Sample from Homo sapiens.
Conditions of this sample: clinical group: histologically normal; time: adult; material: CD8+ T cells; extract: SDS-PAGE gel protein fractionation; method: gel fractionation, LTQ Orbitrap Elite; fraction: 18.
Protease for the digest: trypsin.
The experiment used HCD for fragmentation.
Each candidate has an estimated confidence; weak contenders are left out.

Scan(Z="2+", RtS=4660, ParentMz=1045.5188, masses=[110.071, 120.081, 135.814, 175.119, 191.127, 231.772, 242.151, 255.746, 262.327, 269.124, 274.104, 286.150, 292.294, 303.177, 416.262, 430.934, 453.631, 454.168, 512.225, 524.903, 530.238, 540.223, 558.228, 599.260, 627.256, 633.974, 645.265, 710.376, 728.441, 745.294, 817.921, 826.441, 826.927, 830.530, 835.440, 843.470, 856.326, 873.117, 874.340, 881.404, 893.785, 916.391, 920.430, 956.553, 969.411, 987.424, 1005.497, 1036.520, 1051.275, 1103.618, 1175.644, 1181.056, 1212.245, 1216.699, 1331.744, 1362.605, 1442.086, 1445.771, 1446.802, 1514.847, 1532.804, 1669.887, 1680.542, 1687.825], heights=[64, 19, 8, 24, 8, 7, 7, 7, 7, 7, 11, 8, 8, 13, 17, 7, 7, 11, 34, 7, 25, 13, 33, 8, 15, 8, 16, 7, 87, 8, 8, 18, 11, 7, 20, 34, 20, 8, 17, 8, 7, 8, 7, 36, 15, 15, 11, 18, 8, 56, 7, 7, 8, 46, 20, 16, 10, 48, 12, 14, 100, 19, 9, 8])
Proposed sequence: EGSFHSNDLFLDAQLLQR
Est. probability: 99%
Chemical formula: C92H140N26O30 | Theoretical neutral mass: 2089.0229 Da | Share of listed intensity explained: 75% | Taxon: Homo sapiens | Observed mass: 2089.023 Da | Residues whose order the peaks leave open: E1-S3, A13-L15
Fragment assignments:
ion	m/z
y13	1532.804
y6	728.441
imm(H)	110.071
y9	1103.618
y12	1445.771
y10	1216.699
y8	956.553
y7	843.470
b5	558.228
a5	530.238
y1	175.119
y14^2	835.440
b8-H2O	856.326
y11	1331.744
y14	1669.887
imm(F)	120.081
y7-NH3	826.441
precursor-H2O^2	1036.520
b8	874.340
y3	416.262
b12	1362.605
b6	645.265
b9	987.424
b6-H2O	627.256
b9-H2O	969.411
b5-H2O	540.223
y2	303.177
internal HSND	454.168
y14-NH3^2	826.927
b3	274.104
y2-NH3	286.150
internal QL	242.151